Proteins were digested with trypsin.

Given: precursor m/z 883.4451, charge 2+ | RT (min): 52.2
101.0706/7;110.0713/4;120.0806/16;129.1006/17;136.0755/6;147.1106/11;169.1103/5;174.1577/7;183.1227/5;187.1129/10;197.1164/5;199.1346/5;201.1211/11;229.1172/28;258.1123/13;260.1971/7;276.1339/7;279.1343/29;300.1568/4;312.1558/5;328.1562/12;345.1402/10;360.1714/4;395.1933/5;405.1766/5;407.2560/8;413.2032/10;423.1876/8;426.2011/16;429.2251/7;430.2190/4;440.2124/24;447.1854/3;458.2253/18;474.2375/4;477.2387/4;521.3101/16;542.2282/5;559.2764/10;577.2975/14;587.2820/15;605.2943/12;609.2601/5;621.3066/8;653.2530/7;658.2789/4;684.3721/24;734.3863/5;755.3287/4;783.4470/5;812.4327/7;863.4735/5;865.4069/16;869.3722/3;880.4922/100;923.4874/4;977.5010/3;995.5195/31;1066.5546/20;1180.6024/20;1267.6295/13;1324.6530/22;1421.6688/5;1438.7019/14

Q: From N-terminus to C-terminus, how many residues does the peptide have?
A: A total of 16 residues.

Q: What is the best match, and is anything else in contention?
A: IDVNGSNADPVYNFLK (0.99)

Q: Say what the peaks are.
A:
* 147.1106 = y1
* 260.1971 = y2
* 521.3101 = y4
* 684.3721 = y5
* 783.4470 = y6
* 880.4922 = y7
* 995.5195 = y8
* 1066.5546 = y9
* 1180.6024 = y10
* 1267.6295 = y11
* 1324.6530 = y12
* 1438.7019 = y13
* 229.1172 = b2
* 129.1006 = y1-H2O
* 863.4735 = y7-NH3
* 977.5010 = y8-H2O
* 1421.6688 = y13-NH3
* 869.3722 = b9-NH3
* 201.1211 = a2
* 312.1558 = int. DPV
* 474.2375 = int. PVYN
* 621.3066 = int. PVYNF
* 734.3863 = int. PVYNFL
* 120.0806 = F immonium
* 136.0755 = Y immonium

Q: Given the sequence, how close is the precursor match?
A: m/z (calc) = 883.4414; error = +4.2 ppm.

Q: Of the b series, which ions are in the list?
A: b2.

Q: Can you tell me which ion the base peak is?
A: That peak, m/z 880.4922, is y7: the last 7 residues (PVYNFLK), charge 1+.